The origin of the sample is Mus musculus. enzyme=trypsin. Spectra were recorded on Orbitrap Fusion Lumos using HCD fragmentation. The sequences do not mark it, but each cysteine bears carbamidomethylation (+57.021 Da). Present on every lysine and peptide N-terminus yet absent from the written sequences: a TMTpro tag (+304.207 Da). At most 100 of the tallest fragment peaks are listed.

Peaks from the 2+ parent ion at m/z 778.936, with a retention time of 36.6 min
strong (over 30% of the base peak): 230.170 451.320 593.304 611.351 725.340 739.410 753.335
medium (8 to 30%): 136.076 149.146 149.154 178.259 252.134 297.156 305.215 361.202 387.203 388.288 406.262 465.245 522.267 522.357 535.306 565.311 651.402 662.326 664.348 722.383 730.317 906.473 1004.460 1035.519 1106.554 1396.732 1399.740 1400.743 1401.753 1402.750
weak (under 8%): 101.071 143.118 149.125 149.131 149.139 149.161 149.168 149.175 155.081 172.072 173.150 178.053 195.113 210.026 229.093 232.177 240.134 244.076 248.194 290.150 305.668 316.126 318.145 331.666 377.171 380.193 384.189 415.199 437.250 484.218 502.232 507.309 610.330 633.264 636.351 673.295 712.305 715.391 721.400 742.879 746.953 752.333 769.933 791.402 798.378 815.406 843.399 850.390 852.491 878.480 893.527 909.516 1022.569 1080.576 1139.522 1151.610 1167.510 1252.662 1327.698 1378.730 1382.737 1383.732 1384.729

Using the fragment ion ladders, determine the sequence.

Precursor m/z 778.936 at 2+ works out to 1555.857 Da neutral mass.

y ions read from the C-terminal end; the starting point is water plus a proton (19.018):
y1 451.320: +432.302 = K(+304.21)
y2 522.357: +71.037 = A
y3 651.402: +129.045 = E
y5 893.527: +242.125 = tentatively E + L/I, order unknown
y6 1022.569: +129.042 = E
y7 1151.610: +129.041 = E
Between the last y ion and the whole peptide (MH+): 405.25 = T with the terminal +304.21

Series: b; read from: N-terminus; start: a proton (1.007):
b1 406.262: +405.255 = T with the terminal +304.21
b2 535.306: +129.044 = E
b3 664.348: +129.042 = E
b5 906.473: +242.125 = tentatively E + L/I, order unknown
b6 1035.519: +129.046 = E
b7 1106.554: +71.035 = A
End of the b ladder to MH+ - H2O: 432.30 = K(+304.21)

That gives TEE[242.125 Da]EAK; these steps do not settle the rest.

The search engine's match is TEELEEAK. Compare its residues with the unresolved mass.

Gap 242.125 -> LE (242.127)
Its calculated mass is 1555.859 Da, and the precursor gives 1555.857.

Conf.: 0.99
Peak labels: y(1) at 451.32 | tag ion at 305.22 | b(3) at 664.35 | b(5) at 906.47 | b(6) at 1035.52 | y(2) at 522.36 | y(3) at 651.40 | b(2) at 535.31 | b(7) at 1106.55 | b(1) at 406.26 | y(5) at 893.53 | a(3) at 636.35 | y(7) at 1151.61 | precursor-H2O^2+ at 769.93 | y(6) at 1022.57 | a(5) at 878.48 | a(2) at 507.31
Likely interfering peptide: CGACPPGYSGNGIQCK/3 at m/z 778.72, with b(2) at 522.27 | b(3) at 593.30 | y(2) at 611.35 | y(3) at 739.41 | b(4) at 753.34 | b(5) at 850.39 | y(4) at 852.49 | y(5) at 909.52 | b(7) at 1004.46 | y(7) at 1080.58